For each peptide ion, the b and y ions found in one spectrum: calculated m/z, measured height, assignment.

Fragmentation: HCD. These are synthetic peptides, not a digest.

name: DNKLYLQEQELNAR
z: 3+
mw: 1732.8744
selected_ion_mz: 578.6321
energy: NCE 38
ms2:
  175.119: 380  # y1
  246.156: 220  # y2
  358.172: 250  # b3
  360.199: 569  # y3
  374.205: 20  # b6++
  438.235: 80  # b7++
  471.256: 490  # b4
  473.283: 999  # y4
  602.326: 989  # y5
  634.320: 549  # b5
  730.384: 749  # y6
  747.404: 220  # b6
  859.427: 639  # y7
  875.462: 60  # b7
  987.485: 130  # y8
  1100.569: 30  # y9

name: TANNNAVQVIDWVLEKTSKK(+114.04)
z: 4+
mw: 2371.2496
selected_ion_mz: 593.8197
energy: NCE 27
ms2:
  173.092: 50  # b2
  261.156: 90  # y1
  401.178: 50  # b4
  474.280: 40  # y7++
  515.221: 190  # b5
  523.814: 50  # y8++
  563.317: 80  # y13+++
  586.258: 509  # b6
  616.854: 180  # y9++
  674.367: 629  # y10++
  685.326: 110  # b7
  730.909: 849  # y11++
  780.443: 759  # y12++
  813.385: 150  # b8
  834.468: 80  # y6
  844.473: 999  # y13++
  894.007: 130  # y14++
  912.453: 70  # b9
  947.552: 100  # y7

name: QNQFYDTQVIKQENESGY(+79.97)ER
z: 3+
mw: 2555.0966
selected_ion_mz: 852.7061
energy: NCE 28
ms2:
  175.119: 80  # y1
  243.109: 350  # b2
  371.167: 170  # b3
  604.213: 100  # y4
  660.267: 589  # y10++
  691.245: 300  # y5
  716.809: 340  # y11++
  766.343: 300  # y12++
  830.372: 50  # y13++
  880.896: 470  # y14++
  934.330: 280  # y7
  938.410: 599  # y15++
  1019.941: 999  # y16++
  1063.373: 180  # y8
  1093.475: 639  # y17++
  1157.505: 70  # y18++
  1191.431: 70  # y9
  1319.526: 180  # y10

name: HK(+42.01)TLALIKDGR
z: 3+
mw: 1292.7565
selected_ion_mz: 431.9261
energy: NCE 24
ms2:
  175.119: 20  # y1
  232.140: 500  # y2
  238.135: 200  # y4++
  261.655: 50  # b4++
  294.677: 250  # y5++
  297.174: 110  # b5++
  308.172: 220  # b2
  347.167: 500  # y3
  351.219: 140  # y6++
  353.716: 40  # b6++
  386.737: 90  # y7++
  409.219: 80  # b3
  443.279: 20  # y8++
  475.262: 999  # y4
  493.803: 300  # y9++
  522.303: 170  # b4
  531.819: 280  # b9++
  578.856: 390  # y10++
  588.346: 519  # y5
  593.341: 769  # b5
  701.430: 160  # y6
  706.425: 939  # b6
  772.468: 90  # y7
  819.509: 180  # b7
  885.552: 40  # y8

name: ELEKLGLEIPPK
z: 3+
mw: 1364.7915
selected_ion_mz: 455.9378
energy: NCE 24
ms2:
  147.113: 40  # y1
  171.113: 70  # y3++
  227.655: 40  # y4++
  243.134: 40  # b2
  244.166: 160  # y2
  341.218: 999  # y3
  348.718: 20  # y6++
  433.771: 20  # y8++
  454.302: 220  # y4
  497.818: 110  # y9++
  562.340: 160  # y10++
  583.345: 170  # y5
  618.882: 30  # y11++
  670.377: 30  # b6
  696.429: 40  # y6
  753.451: 60  # y7
  783.461: 20  # b7
  866.535: 60  # y8
  912.504: 20  # b8

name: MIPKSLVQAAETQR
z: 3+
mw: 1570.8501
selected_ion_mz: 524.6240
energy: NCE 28
ms2:
  175.119: 30  # y1
  245.132: 190  # b2
  302.656: 10  # y5++
  303.178: 10  # y2
  338.175: 10  # y6++
  404.225: 80  # y3
  449.265: 10  # b8++
  533.268: 130  # y4
  604.305: 170  # y5
  615.844: 40  # y11++
  664.370: 999  # y12++
  670.396: 20  # b6
  675.342: 220  # y6
  720.912: 30  # y13++
  769.464: 30  # b7
  803.401: 90  # y7
  902.469: 40  # y8
  1015.553: 10  # y9
  1102.585: 60  # y10

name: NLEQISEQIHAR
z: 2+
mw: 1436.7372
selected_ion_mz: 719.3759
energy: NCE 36
ms2:
  175.119: 120  # y1
  228.134: 470  # b2
  246.156: 150  # y2
  357.177: 270  # b3
  383.215: 230  # y3
  420.720: 20  # y7++
  477.262: 20  # y8++
  485.235: 80  # b4
  496.299: 110  # y4
  596.801: 20  # b10++
  598.320: 30  # b5
  624.358: 210  # y5
  753.400: 150  # y6
  840.432: 999  # y7
  953.516: 500  # y8
  1081.575: 380  # y9
  1192.596: 60  # b10
  1210.617: 410  # y10

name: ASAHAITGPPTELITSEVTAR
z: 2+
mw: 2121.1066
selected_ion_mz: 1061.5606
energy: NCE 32
ms2:
  175.119: 70  # y1
  246.156: 20  # y2
  347.204: 50  # y3
  367.172: 430  # b4
  438.210: 999  # b5
  446.272: 70  # y4
  551.294: 420  # b6
  575.315: 20  # y5
  652.341: 170  # b7
  662.347: 40  # y6
  707.383: 60  # y13++
  709.363: 180  # b8
  763.394: 80  # y7
  806.416: 30  # b9
  876.479: 40  # y8
  947.007: 70  # y18++
  982.526: 10  # y19++
  989.563: 70  # y9
  1118.605: 30  # y10
  1133.559: 20  # b12
  1219.653: 20  # y11
  1316.706: 100  # y12
  1359.727: 10  # b14
  1413.758: 480  # y13
  1470.780: 450  # y14
  1571.828: 549  # y15
  1684.912: 210  # y16
  1755.949: 120  # y17

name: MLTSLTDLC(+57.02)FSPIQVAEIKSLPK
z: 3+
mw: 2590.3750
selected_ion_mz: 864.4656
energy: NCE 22
ms2:
  244.166: 59  # y2
  245.132: 264  # b2
  346.180: 147  # b3
  433.212: 59  # b4
  546.296: 206  # b5
  647.343: 59  # b6
  661.906: 88  # y12++
  705.422: 176  # y13++
  762.370: 88  # b7
  778.956: 206  # y14++
  858.971: 382  # y15++
  875.454: 59  # b8
  915.513: 206  # y16++
  973.027: 382  # y17++
  1023.551: 999  # y18++
  1080.093: 176  # y19++
  1123.609: 235  # y20++
  1174.133: 529  # y21++
  1174.616: 646  # b21++
  1230.675: 29  # y22++

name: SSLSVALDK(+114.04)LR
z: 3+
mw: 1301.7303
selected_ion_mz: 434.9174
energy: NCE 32
ms2:
  175.071: 210  # b2
  175.119: 170  # y1
  265.674: 10  # y3++
  288.155: 60  # b3
  288.203: 220  # y2
  323.188: 10  # y4++
  375.187: 40  # b4
  379.730: 70  # y5++
  415.248: 50  # y6++
  464.782: 20  # y7++
  474.256: 20  # b5
  530.341: 350  # y3
  545.293: 20  # b6
  645.368: 999  # y4
  758.452: 569  # y5
  829.489: 829  # y6
  928.557: 120  # y7
  1015.589: 140  # y8

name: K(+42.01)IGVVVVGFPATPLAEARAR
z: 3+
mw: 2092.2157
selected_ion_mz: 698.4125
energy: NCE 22
ms2:
  171.113: 10  # b3++
  284.197: 200  # b2
  341.218: 60  # b3
  440.287: 170  # b4
  539.355: 120  # b5
  576.828: 60  # y11++
  638.424: 60  # b6
  650.362: 50  # y12++
  678.873: 380  # y13++
  728.407: 310  # y14++
  737.492: 50  # b7
  777.941: 539  # y15++
  827.475: 719  # y16++
  877.010: 80  # y17++
  905.520: 999  # y18++
  962.062: 70  # y19++